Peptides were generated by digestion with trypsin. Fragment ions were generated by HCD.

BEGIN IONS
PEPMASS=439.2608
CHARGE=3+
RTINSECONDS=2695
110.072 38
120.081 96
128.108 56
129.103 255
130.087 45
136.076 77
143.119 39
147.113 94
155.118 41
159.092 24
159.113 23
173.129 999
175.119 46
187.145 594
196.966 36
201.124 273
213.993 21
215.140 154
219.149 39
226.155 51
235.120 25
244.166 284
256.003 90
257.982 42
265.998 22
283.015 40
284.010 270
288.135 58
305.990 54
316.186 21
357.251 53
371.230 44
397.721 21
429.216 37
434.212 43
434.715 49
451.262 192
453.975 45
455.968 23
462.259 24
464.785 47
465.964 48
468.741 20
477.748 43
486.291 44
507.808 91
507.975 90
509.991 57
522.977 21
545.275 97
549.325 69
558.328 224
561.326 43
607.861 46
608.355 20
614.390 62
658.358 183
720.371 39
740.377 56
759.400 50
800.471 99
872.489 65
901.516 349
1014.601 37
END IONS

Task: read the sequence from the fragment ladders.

Given a precursor m/z of 439.2608 and a charge of 3+, the neutral mass equals 1314.761 Da.

In the y series, reading runs from the C-terminus and begins at water plus a proton (19.018):
y1 147.113: +128.095 = K
y2 244.166: +97.053 = P
y3 357.251: +113.085 = L/I
y4 486.291: +129.040 = E
y5 614.390: +128.099 = K
y6 800.471: +186.081 = W
y7 901.516: +101.045 = T
y8 1014.601: +113.085 = L/I
Spacing between the final y ion and MH+: 301.17 = a gap that this step does not resolve

Result: {301.17}LTWKELPK, incomplete where a mass is shown. Each L may be isoleucine.

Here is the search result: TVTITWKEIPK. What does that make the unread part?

301.17 = TVT (calculated 301.164)
The peptide's calculated mass is 1314.755 Da.

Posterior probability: 0.99
Fragment matches:
y1-H2O 129.103
y1-NH3 130.087
y1 147.113
imm. W 159.092
a2 173.129
internal TI-CO 187.145
b2 201.124
internal TI 215.140
y2-H2O 226.155
y2 244.166
internal TW 288.135
internal TIT 316.186
y3 357.251
internal KEI 371.230
y7++ 451.262
y4 486.291
y8++ 507.808
internal TWKE 545.275
y9-H2O++ 549.325
y9++ 558.328
y10++ 607.861
y5 614.390
y6 800.471
y7 901.516
y8 1014.601